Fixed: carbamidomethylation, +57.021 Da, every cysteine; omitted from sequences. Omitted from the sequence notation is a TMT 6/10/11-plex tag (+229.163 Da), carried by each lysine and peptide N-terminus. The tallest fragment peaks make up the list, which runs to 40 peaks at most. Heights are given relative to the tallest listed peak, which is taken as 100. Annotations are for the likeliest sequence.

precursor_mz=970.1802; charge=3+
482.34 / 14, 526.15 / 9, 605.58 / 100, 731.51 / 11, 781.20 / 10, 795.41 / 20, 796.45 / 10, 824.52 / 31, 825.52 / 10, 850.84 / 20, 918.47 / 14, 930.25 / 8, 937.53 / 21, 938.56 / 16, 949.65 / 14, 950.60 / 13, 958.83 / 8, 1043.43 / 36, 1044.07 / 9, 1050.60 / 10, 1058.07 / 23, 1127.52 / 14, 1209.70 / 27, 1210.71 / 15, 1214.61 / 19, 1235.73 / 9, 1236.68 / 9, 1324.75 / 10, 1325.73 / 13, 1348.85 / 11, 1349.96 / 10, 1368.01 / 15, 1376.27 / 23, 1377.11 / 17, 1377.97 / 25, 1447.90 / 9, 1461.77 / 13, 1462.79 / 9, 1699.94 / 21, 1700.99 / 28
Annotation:
  482.34 y4
  795.41 y7 +PSE
  1209.70 y9 +GK
  605.58 y9^2
  1324.75 y10 +D
  1461.77 y11 +H
  731.51 y11^2
  781.20 y12^2 +V
  930.25 y15^2 +ANI
  1043.43 y17^2 +LI
  824.52 b5
  937.53 b6 +L
  1050.60 b7 +I
  1235.73 b9 +AN
  1348.85 b10 +I
  1447.90 b11 +V
  1699.94 b13 +HD
  850.84 b13^2
  1058.07 b15^2 +GK
  1214.61 b18^2 +PSE
  1368.01 b21^2 +GSY
  825.52 b5+i
  1210.71 y9+i
  1349.96 b10+i
  1462.79 y11+i
Ranked matches:
- NTTYDLIANIVHDGKPSEGSYR | confident
PTMs: only the fixed ones | Chemical formula: C122[13C]8H204N32[15N]2O41 | Calculated mass: 2907.5132 Da | Mass error: +1.9 ppm | Intensity explained: 68% | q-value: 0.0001 | Protein match: Ubiquitin carboxyl-terminal hydrolase 39 (USP39, Q53GS9) | Protein positions: 494-515 | Protein's organism: Homo sapiens | Precursor neutral mass: 2907.519 Da | Order not fixed by the main ion series: N1-D5, A8-N9, G14-K15, P16-E18, G19-Y21

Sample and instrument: Sample source (organism): Homo sapiens. Experimental condition: run type: fraction series; strain: Jurkat; material: cells; health: T-cell acute lymphoblastic leukemia cell line; time: 4 hours; tmt channels: vehicle (DMSO) x3, ALV1 1 µM, ALV2 1 µM; fraction: 11. The proteins underwent trypsin digestion. Recorded with CID fragmentation (instrument: Orbitrap Fusion Lumos). The fragment scans are low resolution (about ±0.5 m/z).